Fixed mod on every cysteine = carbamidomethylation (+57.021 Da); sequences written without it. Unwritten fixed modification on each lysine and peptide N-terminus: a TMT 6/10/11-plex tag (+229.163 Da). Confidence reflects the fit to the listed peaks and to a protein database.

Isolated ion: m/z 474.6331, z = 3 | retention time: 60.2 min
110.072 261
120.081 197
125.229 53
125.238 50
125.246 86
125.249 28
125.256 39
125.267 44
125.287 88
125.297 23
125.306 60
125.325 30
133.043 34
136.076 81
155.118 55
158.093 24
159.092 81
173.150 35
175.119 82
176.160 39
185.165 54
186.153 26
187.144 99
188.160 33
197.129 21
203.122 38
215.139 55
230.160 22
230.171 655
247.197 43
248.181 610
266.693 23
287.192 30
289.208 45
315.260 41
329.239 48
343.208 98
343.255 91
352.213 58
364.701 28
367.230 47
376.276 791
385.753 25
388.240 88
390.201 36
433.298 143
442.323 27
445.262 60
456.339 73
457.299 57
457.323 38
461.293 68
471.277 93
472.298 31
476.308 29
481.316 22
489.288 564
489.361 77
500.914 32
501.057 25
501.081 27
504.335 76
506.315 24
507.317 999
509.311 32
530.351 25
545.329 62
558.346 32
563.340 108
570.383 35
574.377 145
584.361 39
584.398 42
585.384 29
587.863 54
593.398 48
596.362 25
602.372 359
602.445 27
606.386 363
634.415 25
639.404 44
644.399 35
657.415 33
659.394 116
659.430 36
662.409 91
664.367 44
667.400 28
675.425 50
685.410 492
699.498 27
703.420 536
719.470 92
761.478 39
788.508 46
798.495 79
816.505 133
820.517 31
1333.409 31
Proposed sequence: GTTITLVMK [99%]
Modified residues: only the fixed ones; Chemical formula: C58[13C]8H118N12[15N]2O17S; Theoretical neutral mass: 1420.8729 Da; Precursor mass error: +3.2 ppm; Share of listed intensity explained: 56%; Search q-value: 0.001; Neutral mass: 1420.877 Da
Peaks accounted for: 376.276 is y1, 507.317 is y2, 606.386 is y3, 719.470 is y4, 820.517 is y5, 287.192 is b1, 388.240 is b2, 489.288 is b3, 602.372 is b4, 703.420 is b5, 816.505 is b6, 509.311 is y7-NH3^2, 471.277 is b3-H2O, 584.361 is b4-H2O, 685.410 is b5-H2O, 798.495 is b6-H2O, 461.293 is a3, 574.377 is a4, 675.425 is a5, 788.508 is a6, 187.144 is TI-CO internal, 197.129 is TI-H2O internal, 215.139 is TI internal, 230.171 is cleaved tag

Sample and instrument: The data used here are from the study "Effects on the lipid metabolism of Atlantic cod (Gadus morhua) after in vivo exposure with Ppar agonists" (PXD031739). The sample comes from Gadus morhua. Juvenile male Atlantic cod were injected with the Ppar agonists WY-14,643 or GW501516 at low and high dose, or with solvent control. Liver proteomics with TMT 10-plex labelling was used to study effects on lipid metabolism. Recorded for this sample: material: liver. The peptides come from proteins digested with trypsin. Spectra were recorded on Q Exactive using HCD fragmentation.